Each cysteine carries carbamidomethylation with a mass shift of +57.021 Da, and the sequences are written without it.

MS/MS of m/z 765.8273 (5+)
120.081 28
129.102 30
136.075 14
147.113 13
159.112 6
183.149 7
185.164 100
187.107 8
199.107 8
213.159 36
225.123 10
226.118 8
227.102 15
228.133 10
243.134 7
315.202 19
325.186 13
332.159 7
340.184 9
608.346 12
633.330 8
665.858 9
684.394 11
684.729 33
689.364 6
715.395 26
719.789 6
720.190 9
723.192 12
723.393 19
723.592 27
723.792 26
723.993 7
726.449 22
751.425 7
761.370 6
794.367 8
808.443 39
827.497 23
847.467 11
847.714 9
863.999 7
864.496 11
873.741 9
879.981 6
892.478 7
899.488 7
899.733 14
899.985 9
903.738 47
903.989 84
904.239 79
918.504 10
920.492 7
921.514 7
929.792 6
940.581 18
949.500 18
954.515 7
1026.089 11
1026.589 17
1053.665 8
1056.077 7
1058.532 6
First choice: VIPELNGKLTGMAFRVPTANVSVVDLTCRLEKPAK at M+1 (prob. 75%); alternatively VIPELN[Deamidated]GKLTGMAFRVPTANVSVVDLTCRLEKPAK (prob. 10%)
From protein: Glyceraldehyde-3-phosphate dehydrogenase (GAPDH, P04406)
Location: 220-254
Organism: Homo sapiens
Precursor neutral mass: 3824.100 Da (M+1 peak)
Assignments for the leading candidate:
120.081 28 imm F
129.102 30 y1-H2O
136.075 14 ?
147.113 13 y1
159.112 6 ?
183.149 7 ?
185.164 100 a2
187.107 8 ?
199.107 8 ?
213.159 36 b2
225.123 10 ?
226.118 8 ?
227.102 15 ?
228.133 10 ?
243.134 7 ?
315.202 19 y3
325.186 13 ?
332.159 7 ?
340.184 9 internal IPE
608.346 12 y10++
633.330 8 ?
665.858 9 y11++
684.394 11 ?
684.729 33 ?
689.364 6 ?
715.395 26 y12++
719.789 6 ?
720.190 9 ?
723.192 12 y33^5
723.393 19 y33^5 iso1
723.592 27 y33^5 iso2
723.792 26 y33^5 iso3
723.993 7 ?
726.449 22 ?
751.425 7 ?
761.370 6 ?
794.367 8 ?
808.443 39 y14++
827.497 23 ?
847.467 11 ?
847.714 9 ?
863.999 7 ?
864.496 11 ?
873.741 9 ?
879.981 6 ?
892.478 7 ?
899.488 7 ?
899.733 14 ?
899.985 9 ?
903.738 47 ?
903.989 84 ?
904.239 79 ?
918.504 10 ?
920.492 7 y25+++
921.514 7 ?
929.792 6 ?
940.581 18 ?
949.500 18 ?
954.515 7 b18-NH3++
1026.089 11 ?
1026.589 17 ?
1053.665 8 ?
1056.077 7 ?
1058.532 6 ?

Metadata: Species of origin: Homo sapiens. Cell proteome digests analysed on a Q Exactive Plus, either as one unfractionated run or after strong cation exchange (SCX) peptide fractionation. Digestion: trypsin. MS2 fragmentation method: HCD.